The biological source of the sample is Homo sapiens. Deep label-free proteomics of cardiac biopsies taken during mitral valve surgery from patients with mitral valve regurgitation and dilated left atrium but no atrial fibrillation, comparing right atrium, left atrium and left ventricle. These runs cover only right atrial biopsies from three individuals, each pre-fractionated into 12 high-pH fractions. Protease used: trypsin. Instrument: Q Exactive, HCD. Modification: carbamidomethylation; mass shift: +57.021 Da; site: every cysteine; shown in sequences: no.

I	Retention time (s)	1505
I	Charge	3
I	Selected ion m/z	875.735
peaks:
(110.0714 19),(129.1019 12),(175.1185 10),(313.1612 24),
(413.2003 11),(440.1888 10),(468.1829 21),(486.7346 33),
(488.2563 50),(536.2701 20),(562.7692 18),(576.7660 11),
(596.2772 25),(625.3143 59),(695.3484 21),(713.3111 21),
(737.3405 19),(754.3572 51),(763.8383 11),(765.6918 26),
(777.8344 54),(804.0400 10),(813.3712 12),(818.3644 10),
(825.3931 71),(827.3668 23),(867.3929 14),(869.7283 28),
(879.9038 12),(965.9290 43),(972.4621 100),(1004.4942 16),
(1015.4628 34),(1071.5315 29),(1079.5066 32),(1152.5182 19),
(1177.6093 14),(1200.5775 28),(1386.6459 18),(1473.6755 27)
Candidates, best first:
  SQDHKVGDEGVSGEEVFAEHGGQAR (99%)
Mods: none; Molecular formula: C108H165N35O42; Explained intensity: 92%; Bonds covered: 16 of 24; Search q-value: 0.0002; Organism: Homo sapiens; Measured neutral mass: 2624.183 Da; Residues the ladder does not order: S1-Q2, G7-D8, E9-V11, G13-E14, G21-A24
Labelled peaks: 110.0714 (H immonium), 175.1185 (y1), 313.1612 (y6 2+), 413.2003 (y8 2+), 440.1888 (a4), 468.1829 (b4), 486.7346 (y9 2+), 488.2563 (y5), 536.2701 (y10 2+), 576.7660 (b11 2+), 596.2772 (b5), 625.3143 (y6), 695.3484 (b6), 713.3111 (b14 2+), 737.3405 (y14 2+), 754.3572 (y7), 765.6918 (y22 3+), 777.8344 (b15 2+), 804.0400 (y23 3+), 818.3644 (b16-H2O 2+), 825.3931 (y8), 827.3668 (b16 2+), 867.3929 (b8), 869.7283 (precursor-H2O 3+), 879.9038 (y17 2+), 965.9290 (y19 2+), 972.4621 (y9), 1015.4628 (y20 2+), 1071.5315 (y10), 1079.5066 (y21 2+), 1152.5182 (b11), 1200.5775 (y11), 1386.6459 (y13), 1473.6755 (y14)